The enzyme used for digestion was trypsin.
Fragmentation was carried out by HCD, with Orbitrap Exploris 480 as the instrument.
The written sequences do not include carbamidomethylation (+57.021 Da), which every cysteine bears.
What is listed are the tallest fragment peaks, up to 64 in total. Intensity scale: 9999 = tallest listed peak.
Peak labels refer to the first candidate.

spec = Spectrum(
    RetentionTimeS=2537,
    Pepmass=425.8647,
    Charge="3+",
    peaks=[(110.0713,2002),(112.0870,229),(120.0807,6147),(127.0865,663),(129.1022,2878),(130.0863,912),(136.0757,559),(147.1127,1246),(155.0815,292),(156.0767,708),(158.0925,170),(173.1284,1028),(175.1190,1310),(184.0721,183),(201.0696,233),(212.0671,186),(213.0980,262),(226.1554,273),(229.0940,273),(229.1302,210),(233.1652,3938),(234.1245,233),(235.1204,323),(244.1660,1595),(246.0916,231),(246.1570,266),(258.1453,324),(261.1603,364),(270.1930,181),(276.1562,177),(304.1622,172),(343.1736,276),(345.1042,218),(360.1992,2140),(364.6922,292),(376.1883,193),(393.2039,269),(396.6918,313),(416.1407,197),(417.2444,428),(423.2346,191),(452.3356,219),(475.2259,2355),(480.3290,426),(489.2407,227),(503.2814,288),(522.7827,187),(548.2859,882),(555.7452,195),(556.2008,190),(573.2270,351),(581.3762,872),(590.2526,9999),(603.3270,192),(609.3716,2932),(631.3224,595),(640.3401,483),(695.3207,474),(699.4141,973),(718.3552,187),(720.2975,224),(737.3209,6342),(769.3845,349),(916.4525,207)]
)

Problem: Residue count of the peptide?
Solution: 10 amino acid residues.

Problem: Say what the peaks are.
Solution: 147.1127 -> y1 +K | 276.1562 -> y2 +E | 503.2814 -> y4 +NL | 640.3401 -> y5 +H | 769.3845 -> y6 +E | 916.4525 -> y7 +F | 246.0916 -> b2 +MN | 129.1022 -> y1-H2O | 130.0863 -> y1-NH3 | 258.1453 -> y2-H2O | 376.1883 -> y6-H2O^2+ | 110.0713 -> Imm-H | 120.0807 -> Imm-F

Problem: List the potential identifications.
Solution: MNNFEHNLEK (0.99)

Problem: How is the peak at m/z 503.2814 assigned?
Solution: m/z 503.2814 is identified as y4, representing the last 4 residues (NLEK), charge 1+.